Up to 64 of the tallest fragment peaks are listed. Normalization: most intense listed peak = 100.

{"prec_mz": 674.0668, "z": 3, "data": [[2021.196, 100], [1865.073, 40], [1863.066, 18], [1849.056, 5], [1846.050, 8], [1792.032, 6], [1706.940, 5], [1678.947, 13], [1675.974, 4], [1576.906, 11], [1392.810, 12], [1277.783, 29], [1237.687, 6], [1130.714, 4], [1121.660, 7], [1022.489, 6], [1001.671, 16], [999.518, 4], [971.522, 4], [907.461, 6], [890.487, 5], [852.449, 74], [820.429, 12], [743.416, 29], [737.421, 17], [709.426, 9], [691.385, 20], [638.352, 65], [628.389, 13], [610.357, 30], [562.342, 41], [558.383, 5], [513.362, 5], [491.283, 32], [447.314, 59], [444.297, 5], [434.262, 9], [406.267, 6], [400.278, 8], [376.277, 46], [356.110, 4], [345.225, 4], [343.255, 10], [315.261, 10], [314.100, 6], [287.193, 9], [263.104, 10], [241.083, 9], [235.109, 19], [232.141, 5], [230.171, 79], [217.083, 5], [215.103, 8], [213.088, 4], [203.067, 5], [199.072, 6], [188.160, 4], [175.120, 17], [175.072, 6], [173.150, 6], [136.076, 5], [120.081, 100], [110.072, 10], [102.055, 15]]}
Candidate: (tmt)-LGLDDFESLK(tmt)VIGR
Estimated probability: 99%
Lower-ranked matches: none close
Chemical formula: C86[13C]8H156N20[15N]2O26
Explained intensity: 34%
From protein: Serine/threonine-protein kinase 38-like (STK38L, Q9Y2H1)
Protein's organism: Homo sapiens
Residues whose order the peaks leave open: S8-K10
Interpreted peaks:
* 102.06 = E immonium
* 120.08 = F immonium
* 175.12 = y1
* 230.17 = intact tag
* 232.14 = y2
* 315.26 = a1
* 343.26 = b1
* 345.23 = y3
* 400.28 = b2
* 444.30 = y4
* 513.36 = b3
* 558.38 = internal SLK(tmt)
* 628.39 = b4
* 743.42 = b5
* 890.49 = b6
* 1001.67 = y7
* 1130.71 = y8
* 1277.78 = y9
* 1392.81 = y10
* 1576.91 = b10
* 1675.97 = b11

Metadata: Source species: Homo sapiens. Sample details: strain: iPSC line with NKX2-1 GFP and SFTPC tdTomato reporters; material: iPSC-derived alveolar epithelial type 2 cells; genotype: doxycycline-inducible KRAS G12D in AAVS1; extract: whole proteome; tmt mix: doxycycline vs vehicle. The protease used was trypsin. Data were collected on Q Exactive HF-X. Processing: isotope clusters collapsed and converted to charge 1; other peaks left as measured.